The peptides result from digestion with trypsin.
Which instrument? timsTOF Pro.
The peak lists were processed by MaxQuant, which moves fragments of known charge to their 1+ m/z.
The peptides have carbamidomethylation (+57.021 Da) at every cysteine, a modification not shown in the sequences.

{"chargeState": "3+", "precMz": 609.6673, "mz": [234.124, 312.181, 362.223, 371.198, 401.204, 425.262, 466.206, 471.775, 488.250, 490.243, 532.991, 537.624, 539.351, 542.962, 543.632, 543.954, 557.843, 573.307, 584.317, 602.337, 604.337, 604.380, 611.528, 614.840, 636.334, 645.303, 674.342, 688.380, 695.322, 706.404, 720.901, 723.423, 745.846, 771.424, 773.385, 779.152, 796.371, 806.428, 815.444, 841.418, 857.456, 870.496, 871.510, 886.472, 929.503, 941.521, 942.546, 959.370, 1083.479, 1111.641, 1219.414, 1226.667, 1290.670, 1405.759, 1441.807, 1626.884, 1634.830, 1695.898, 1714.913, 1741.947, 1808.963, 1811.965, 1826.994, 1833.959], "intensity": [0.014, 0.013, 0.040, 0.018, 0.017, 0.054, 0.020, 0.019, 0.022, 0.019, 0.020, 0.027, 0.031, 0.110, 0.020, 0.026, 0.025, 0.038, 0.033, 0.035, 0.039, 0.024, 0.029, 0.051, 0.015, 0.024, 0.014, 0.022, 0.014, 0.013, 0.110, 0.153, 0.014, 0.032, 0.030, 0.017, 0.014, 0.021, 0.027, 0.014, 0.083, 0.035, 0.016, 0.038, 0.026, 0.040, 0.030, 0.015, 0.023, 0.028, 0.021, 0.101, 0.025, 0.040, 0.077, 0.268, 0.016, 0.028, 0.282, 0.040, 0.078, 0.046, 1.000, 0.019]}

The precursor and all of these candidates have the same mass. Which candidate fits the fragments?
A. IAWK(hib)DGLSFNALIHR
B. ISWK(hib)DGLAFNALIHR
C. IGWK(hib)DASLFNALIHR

The answer is B, ISWK(hib)DGLAFNALIHR.

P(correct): 90%
Annotated peaks:
m/z 312.181: y2
m/z 362.223: y6^2
m/z 425.262: y3
m/z 488.250: internal SWK(hib)
m/z 542.962: y13^3
m/z 584.317: b4-NH3
m/z 636.334: b11-H2O^2
m/z 706.404: y6-NH3
m/z 720.901: y12^2
m/z 723.423: y6
m/z 773.385: b6
m/z 857.456: y14^2
m/z 870.496: y7
m/z 886.472: b7
m/z 941.521: y8
m/z 1111.641: y10
m/z 1226.667: y11
m/z 1626.884: y13
m/z 1695.898: y14-H2O
m/z 1826.994: p